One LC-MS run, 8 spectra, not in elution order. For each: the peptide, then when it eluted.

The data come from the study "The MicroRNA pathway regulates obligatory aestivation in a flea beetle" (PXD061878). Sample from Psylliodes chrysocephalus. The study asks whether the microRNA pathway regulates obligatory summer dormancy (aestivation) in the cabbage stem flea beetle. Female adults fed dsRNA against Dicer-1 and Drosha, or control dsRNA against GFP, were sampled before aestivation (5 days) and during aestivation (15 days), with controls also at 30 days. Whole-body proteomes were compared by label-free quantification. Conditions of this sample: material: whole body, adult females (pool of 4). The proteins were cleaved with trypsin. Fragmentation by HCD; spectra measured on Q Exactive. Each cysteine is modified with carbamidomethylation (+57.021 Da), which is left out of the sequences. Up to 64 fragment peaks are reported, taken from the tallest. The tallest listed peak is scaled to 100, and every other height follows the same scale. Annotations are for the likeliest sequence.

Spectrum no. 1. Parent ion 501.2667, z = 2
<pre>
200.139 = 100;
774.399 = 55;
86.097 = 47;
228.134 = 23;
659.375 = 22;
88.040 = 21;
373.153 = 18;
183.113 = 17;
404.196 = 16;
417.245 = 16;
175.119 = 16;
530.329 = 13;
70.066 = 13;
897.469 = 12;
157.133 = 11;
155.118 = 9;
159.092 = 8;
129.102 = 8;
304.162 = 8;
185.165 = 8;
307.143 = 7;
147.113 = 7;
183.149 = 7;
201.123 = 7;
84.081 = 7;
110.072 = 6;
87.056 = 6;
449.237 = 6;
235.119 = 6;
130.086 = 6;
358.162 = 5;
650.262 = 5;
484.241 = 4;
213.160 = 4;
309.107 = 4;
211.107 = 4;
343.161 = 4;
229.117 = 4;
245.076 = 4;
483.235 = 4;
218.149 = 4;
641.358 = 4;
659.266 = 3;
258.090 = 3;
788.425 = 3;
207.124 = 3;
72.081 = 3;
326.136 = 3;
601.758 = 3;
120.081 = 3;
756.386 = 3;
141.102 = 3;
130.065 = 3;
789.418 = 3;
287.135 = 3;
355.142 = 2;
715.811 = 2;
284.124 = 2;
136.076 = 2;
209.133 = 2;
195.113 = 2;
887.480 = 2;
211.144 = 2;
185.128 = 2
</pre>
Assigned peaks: 175.119 is y1 +R, 304.162 is y2 +E, 417.245 is y3 +I, 530.329 is y4 +L, 659.375 is y5 +E, 774.399 is y6 +D, 887.480 is y7 +L, 228.134 is b2 +NL, 343.161 is b3 +D, 287.135 is y2-NH3, 641.358 is y5-H2O, 756.386 is y6-H2O, 211.107 is b2-NH3, 326.136 is b3-NH3, 87.056 is a1, 200.139 is a2, 201.123 is internal LD-CO, 229.117 is internal LD, 245.076 is internal DE, 358.162 is internal LDE, 86.097 is immonium L/I, 88.040 is immonium D
Top candidate: NLDELIER
Estimated probability: 0.99
Competing matches: none close
Eluted at 36.9 min

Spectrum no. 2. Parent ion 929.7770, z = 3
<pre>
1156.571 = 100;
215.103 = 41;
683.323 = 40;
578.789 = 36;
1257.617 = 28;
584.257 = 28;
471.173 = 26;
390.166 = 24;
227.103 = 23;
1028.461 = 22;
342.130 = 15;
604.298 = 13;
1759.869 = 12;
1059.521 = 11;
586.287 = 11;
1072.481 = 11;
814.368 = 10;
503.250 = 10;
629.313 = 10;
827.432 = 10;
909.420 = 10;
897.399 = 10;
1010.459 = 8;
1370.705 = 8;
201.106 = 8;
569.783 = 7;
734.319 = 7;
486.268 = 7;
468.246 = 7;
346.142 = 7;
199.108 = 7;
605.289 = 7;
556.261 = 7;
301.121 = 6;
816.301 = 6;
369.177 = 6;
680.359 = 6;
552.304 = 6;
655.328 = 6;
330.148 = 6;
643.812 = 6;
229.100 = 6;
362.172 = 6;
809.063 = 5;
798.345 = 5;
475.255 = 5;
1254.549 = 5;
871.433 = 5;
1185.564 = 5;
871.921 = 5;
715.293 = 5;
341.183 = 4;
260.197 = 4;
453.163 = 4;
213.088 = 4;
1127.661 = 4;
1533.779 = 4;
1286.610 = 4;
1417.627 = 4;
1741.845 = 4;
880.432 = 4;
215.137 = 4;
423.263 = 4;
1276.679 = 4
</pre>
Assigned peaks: 260.197 is y2 +LK, 423.263 is y3 +Y, 552.304 is y4 +E, 680.359 is y5 +Q, 827.432 is y6 +F, 1059.521 is y8 +MT, 1156.571 is y9 +P, 578.789 is y9++, 1257.617 is y10 +T, 629.313 is y10++, 1370.705 is y11 +L, 1533.779 is y12 +Y, 1759.869 is y14 +PE, 880.432 is y14++, 215.103 is b2 +DV, 346.142 is b3 +M, 816.301 is b7, 1028.461 is b9 +IV, 1254.549 is b11 +PE, 1417.627 is b12 +Y, 569.783 is y9-H2O++, 1741.845 is y14-H2O, 871.433 is y14-H2O++, 871.921 is y14-NH3++, 1010.459 is b9-H2O, 199.108 is internal TP, 201.106 is internal MP-CO, 213.088 is internal PD, 215.137 is internal LT, 227.103 is internal PE, 229.100 is internal MP, 330.148 is internal TPM, 342.130 is internal PDE, 390.166 is internal PEY, 471.173 is internal PDEE, 475.255 is internal YLTP, 503.250 is internal PEYL, 584.257 is internal PDEEI, 604.298 is internal PEYLT, 683.323 is internal PDEEIV, 734.319 is internal PMTFQE
Top candidate: DVMPDEEIVPEYLTPMTFQEYLK
Estimated probability: 0.99
Competing matches: none close
Eluted at 89.6 min

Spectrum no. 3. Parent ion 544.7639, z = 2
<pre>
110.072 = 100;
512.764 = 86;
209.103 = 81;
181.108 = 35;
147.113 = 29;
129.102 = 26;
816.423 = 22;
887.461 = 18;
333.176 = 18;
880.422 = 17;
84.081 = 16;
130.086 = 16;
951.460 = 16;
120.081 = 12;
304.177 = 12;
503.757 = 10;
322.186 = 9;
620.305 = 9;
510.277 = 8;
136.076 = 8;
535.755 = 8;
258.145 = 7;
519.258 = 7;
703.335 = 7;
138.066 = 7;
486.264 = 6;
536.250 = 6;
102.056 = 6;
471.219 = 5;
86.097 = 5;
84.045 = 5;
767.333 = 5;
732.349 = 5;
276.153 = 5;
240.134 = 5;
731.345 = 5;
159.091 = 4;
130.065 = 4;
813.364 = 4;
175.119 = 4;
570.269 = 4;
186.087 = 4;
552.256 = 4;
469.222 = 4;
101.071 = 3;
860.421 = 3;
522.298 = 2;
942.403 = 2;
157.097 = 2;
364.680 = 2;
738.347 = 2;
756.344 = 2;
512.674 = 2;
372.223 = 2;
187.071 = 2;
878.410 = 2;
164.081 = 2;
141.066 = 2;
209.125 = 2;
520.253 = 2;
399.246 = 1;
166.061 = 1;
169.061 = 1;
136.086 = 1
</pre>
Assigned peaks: 147.113 is y1 +K, 276.153 is y2 +E, 333.176 is y3 +G, 519.258 is y4 +W, 620.305 is y5 +T, 767.333 is y6 +M[+15.9949], 880.422 is y7 +L, 951.460 is y8 +A, 209.103 is b2 +HA, 322.186 is b3 +L, 469.222 is b4 +M[+15.9949], 570.269 is b5 +T, 756.344 is b6 +W, 813.364 is b7 +G, 942.403 is b8 +E, 129.102 is y1-H2O, 130.086 is y1-NH3, 258.145 is y2-H2O, 703.335 is y6-CH4SO, 816.423 is y7-CH4SO, 887.461 is y8-CH4SO, 304.177 is b3-H2O, 552.256 is b5-H2O, 738.347 is b6-H2O, 878.410 is b8-CH4SO, 181.108 is a2, 512.764 is parent-CH4SO++, 535.755 is parent-H2O++, 536.250 is parent-NH3++, 169.061 is internal GE-H2O, 187.071 is internal GE, 84.045 is immonium E-H2O, 84.081 is immonium K-NH3, 86.097 is immonium L/I, 102.056 is immonium E, 110.072 is immonium H, 159.091 is immonium W
Top candidate: HALM[+15.9949]TWGEK
Estimated probability: 0.99
Competing matches: none close
Eluted at 17.7 min

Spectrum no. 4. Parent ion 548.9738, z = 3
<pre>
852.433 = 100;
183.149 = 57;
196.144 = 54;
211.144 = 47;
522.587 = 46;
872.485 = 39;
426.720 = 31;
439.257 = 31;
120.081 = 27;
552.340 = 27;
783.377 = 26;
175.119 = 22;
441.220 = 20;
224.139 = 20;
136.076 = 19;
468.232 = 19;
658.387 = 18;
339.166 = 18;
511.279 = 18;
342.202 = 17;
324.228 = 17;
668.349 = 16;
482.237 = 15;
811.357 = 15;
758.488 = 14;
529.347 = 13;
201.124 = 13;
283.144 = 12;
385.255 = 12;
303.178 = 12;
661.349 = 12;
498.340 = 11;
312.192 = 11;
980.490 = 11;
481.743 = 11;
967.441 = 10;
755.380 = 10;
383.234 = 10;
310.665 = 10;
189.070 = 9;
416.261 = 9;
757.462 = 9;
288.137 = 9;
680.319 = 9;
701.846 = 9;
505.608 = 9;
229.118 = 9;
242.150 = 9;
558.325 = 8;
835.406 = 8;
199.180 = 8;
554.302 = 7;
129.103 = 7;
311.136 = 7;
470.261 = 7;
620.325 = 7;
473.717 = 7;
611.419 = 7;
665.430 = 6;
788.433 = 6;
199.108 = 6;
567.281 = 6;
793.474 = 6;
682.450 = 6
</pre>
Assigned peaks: 175.119 is y1 +R, 441.220 is y3 +HE, 554.302 is y4 +I, 668.349 is y5 +N, 755.380 is y6 +S, 852.433 is y7 +P, 426.720 is y7++, 980.490 is y8 +Q, 661.349 is y11++ +LDI, 511.279 is y13+++ +PI, 211.144 is b2 +IP, 324.228 is b3 +I, 552.340 is b5 +LD, 665.430 is b6 +I, 793.474 is b7 +Q, 835.406 is y7-NH3, 481.743 is y8-H2O++, 482.237 is y8-NH3++, 183.149 is a2, 342.202 is internal ILD, 439.257 is internal PILD, 470.261 is internal LDIQ
Top candidate: IPILDIQPSNIHER
Estimated probability: 0.99
Competing matches: none close
Eluted at 43.3 min

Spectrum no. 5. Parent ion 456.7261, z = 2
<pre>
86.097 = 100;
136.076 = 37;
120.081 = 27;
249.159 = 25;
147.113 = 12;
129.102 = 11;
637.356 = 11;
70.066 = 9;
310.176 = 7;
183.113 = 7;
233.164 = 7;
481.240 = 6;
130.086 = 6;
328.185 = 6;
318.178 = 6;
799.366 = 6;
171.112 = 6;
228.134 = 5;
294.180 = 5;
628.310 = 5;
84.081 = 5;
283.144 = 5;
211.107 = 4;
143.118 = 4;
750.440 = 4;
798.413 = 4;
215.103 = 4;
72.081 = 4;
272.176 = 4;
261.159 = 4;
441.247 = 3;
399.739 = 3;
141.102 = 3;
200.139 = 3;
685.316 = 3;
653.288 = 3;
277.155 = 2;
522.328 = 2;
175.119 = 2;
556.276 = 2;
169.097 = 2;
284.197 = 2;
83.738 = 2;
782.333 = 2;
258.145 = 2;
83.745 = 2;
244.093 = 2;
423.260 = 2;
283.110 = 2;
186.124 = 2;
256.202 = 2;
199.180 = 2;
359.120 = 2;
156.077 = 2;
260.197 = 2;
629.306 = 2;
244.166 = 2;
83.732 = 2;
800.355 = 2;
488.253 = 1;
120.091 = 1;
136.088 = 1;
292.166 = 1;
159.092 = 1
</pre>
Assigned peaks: 147.113 is y1 +K, 294.180 is y2 +F, 441.247 is y3 +F, 556.276 is y4 +D, 685.316 is y5 +E, 799.366 is y6 +N, 228.134 is b2 +LN, 129.102 is y1-H2O, 130.086 is y1-NH3, 277.155 is y2-NH3, 782.333 is y6-NH3, 211.107 is b2-NH3, 200.139 is a2, 244.093 is internal NE, 359.120 is internal NED, 84.081 is immonium K-NH3, 86.097 is immonium L/I, 120.081 is immonium F
Top candidate: LNEDFFK
Estimated probability: 0.99
Competing matches: none close
Eluted at 34.5 min

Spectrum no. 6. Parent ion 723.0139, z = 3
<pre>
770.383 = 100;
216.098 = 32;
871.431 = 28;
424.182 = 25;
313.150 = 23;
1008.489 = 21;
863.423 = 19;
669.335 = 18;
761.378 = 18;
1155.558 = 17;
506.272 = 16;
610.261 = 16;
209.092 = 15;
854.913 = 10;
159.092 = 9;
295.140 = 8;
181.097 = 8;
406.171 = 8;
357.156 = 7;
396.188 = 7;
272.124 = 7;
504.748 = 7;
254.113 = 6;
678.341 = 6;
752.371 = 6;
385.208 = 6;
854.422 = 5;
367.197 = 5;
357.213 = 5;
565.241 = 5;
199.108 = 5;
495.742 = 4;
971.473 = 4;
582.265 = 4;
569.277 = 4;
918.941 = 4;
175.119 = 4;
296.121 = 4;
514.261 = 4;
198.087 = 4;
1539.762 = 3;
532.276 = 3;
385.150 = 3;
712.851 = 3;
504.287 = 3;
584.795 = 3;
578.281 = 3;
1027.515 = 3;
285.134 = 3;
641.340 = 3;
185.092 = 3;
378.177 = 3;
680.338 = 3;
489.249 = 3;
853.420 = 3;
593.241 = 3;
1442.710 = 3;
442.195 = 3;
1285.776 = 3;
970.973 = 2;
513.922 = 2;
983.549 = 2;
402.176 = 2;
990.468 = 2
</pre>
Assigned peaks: 175.119 is y1 +R, 506.272 is y4 +PFS, 669.335 is y5 +Y, 770.383 is y6 +T, 871.431 is y7 +T, 1008.489 is y8 +H, 504.748 is y8++, 1155.558 is y9 +F, 578.281 is y9++, 678.341 is y11++ +SI, 1442.710 is y12 +S, 1539.762 is y13 +P, 863.423 is y14++ +W, 970.973 is y16++ +SQ, 442.195 is b4, 489.249 is y4-NH3, 752.371 is y6-H2O, 853.420 is y7-H2O, 495.742 is y8-H2O++, 569.277 is y9-H2O++, 712.851 is y12-H2O++, 761.378 is y13-H2O++, 854.422 is y14-H2O++, 854.913 is y14-NH3++, 918.941 is y15-NH3++, 209.092 is b2-H2O, 296.121 is b3-H2O, 424.182 is b4-H2O, 610.261 is b5-H2O, 199.108 is a2, 185.092 is internal PS, 198.087 is internal SQ-H2O, 216.098 is internal SQ, 254.113 is internal PSS-H2O, 272.124 is internal PSS, 285.134 is internal FH, 295.140 is internal PSQ-H2O, 313.150 is internal PSQ, 385.208 is internal PSSI, 402.176 is internal SQW, 532.276 is internal PSSIF, 159.092 is immonium W, 971.473 is y16++ M+1
Top candidate: EPSQWPSSIFHTTYPFSR
Estimated probability: 0.99
Competing matches: none close
Eluted at 61.2 min

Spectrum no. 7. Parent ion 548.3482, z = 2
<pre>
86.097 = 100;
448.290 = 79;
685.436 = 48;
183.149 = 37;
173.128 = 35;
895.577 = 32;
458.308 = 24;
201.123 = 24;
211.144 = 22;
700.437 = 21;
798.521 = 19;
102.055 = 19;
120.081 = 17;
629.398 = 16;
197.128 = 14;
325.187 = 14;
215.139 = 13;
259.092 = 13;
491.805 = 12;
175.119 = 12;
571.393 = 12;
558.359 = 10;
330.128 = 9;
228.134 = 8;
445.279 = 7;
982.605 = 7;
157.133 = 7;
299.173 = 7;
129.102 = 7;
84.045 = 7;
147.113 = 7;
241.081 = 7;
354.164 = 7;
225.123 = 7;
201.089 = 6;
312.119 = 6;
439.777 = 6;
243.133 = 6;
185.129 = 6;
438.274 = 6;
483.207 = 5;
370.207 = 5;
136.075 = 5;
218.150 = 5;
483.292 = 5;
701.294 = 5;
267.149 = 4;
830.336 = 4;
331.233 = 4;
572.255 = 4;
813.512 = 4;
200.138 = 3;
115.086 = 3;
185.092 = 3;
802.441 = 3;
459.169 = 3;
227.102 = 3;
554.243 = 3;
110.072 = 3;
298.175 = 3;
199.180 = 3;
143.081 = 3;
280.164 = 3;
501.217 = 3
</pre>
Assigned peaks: 175.119 is y1 +R, 458.308 is y4 +GLL, 571.393 is y5 +L, 685.436 is y6 +N, 798.521 is y7 +L, 895.577 is y8 +P, 448.290 is y8++, 982.605 is y9 +S, 491.805 is y9++, 201.123 is b2 +IS, 298.175 is b3 +P, 439.777 is y8-NH3++, 483.292 is y9-NH3++, 280.164 is b3-H2O, 173.128 is a2, 183.149 is internal PL-CO, 185.092 is internal SP, 200.138 is internal LN-CO, 211.144 is internal PL, 228.134 is internal LN, 325.187 is internal PLN, 438.274 is internal PLNL, 86.097 is immonium L/I
Top candidate: ISPLNLGLLR
Estimated probability: 0.99
Competing matches: none close
Eluted at 60.0 min

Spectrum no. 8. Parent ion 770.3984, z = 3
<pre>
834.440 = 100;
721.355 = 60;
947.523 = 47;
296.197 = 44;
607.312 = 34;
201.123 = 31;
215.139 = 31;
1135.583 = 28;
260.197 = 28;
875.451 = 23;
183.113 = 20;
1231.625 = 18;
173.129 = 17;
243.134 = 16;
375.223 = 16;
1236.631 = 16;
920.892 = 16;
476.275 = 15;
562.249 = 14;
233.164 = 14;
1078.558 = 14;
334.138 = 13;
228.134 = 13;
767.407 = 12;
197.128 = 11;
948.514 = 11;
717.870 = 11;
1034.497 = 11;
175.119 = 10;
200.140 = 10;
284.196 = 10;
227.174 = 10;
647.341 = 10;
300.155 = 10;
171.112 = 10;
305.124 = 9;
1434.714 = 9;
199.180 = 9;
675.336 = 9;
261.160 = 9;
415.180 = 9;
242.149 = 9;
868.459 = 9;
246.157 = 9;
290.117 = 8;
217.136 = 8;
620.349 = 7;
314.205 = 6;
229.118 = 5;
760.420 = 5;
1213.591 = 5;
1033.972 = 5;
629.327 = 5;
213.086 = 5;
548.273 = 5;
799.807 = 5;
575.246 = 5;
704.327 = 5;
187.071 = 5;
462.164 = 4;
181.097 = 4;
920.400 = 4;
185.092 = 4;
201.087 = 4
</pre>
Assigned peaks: 260.197 is y2 +LK, 375.223 is y3 +D, 476.275 is y4 +T, 607.312 is y5 +M, 721.355 is y6 +N, 834.440 is y7 +I, 947.523 is y8 +I, 1078.558 is y9 +M, 1135.583 is y10 +G, 1236.631 is y11 +T, 717.870 is y13++ +PT, 201.123 is b2 +VT, 314.205 is b3 +L, 647.341 is b6 +FGE, 760.420 is b7 +I, 875.451 is b8 +D, 1231.625 is b12, 704.327 is y6-NH3, 183.113 is b2-H2O, 296.197 is b3-H2O, 629.327 is b6-H2O, 173.129 is a2, 185.092 is internal DP-CO, 187.071 is internal GE, 197.128 is internal TL-H2O, 199.180 is internal II-CO, 200.140 is internal IN-CO, 213.086 is internal DP, 215.139 is internal TL, 227.174 is internal II, 228.134 is internal IN, 229.118 is internal ID, 233.164 is internal LF-CO, 243.134 is internal EI, 261.160 is internal LF, 290.117 is internal TGM, 300.155 is internal GEI, 334.138 is internal FGE, 415.180 is internal GEID, 462.164 is internal NMTD
Top candidate: VTLFGEIDPTTGMIINMTDLK
Estimated probability: 0.99
Competing matches: none close
Eluted at 85.8 min